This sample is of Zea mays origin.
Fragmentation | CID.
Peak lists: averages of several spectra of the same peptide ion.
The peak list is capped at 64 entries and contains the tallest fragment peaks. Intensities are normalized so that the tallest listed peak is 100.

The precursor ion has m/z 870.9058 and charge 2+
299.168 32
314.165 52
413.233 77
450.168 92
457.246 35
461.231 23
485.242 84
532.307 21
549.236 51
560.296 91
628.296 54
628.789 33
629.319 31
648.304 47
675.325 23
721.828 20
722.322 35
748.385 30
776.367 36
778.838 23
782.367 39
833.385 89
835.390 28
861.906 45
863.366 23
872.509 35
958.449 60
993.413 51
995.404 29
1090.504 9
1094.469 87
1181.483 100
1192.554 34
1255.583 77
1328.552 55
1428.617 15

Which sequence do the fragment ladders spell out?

Precursor (2+) at m/z 870.9058: neutral mass 1739.797 Da.

We read the y series from the C-terminus, starting from water plus a proton (19.018):
y ion 450.168: +431.150 = a gap, left open
y ion 549.236: +99.068 = V
y ion 648.304: +99.068 = V
y ion 776.367: +128.063 = Q
y ion 833.385: +57.018 = G
y ion 993.413: +160.028 = perhaps C + G (order unknown)
y ion 1094.469: +101.056 = T
y ion 1181.483: +87.014 = S
y ion 1328.552: +147.069 = F
Whole peptide (MH+) minus the last y ion: 412.25 = a gap, left open

b ions, from the N-terminus, starting at a proton (1.007):
b ion 314.165: +313.158 = a gap, left open
b ion 413.233: +99.068 = V
b ion 560.296: +147.063 = F
b ion 748.385: +188.089 = perhaps S + T (order unknown)
b ion 1192.554: +444.169 = a gap, left open

What the steps support is (313.158 Da)VFST(160.028 Da)GQVV(431.150 Da); they leave the rest open.

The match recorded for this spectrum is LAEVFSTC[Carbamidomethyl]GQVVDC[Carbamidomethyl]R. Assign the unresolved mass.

313.158: LAE, 313.164 by calculation
160.028: C[Carbamidomethyl], 160.031 by calculation
431.150: DC[Carbamidomethyl]R, 431.159 by calculation
Calculated mass 1739.797 Da; observed 1739.797 Da.

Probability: 0.99
Assigned peaks:
- b3, 314.165
- b4, 413.233
- y3, 450.168
- a5, 532.307
- y4, 549.236
- b5, 560.296
- b6-H2O, 629.319
- y5, 648.304
- b7, 748.385
- y6, 776.367
- y13++, 778.838
- y7, 833.385
- p-H2O++, 861.906
- y8, 993.413
- y9, 1094.469
- y10, 1181.483
- b11, 1192.554
- y11, 1328.552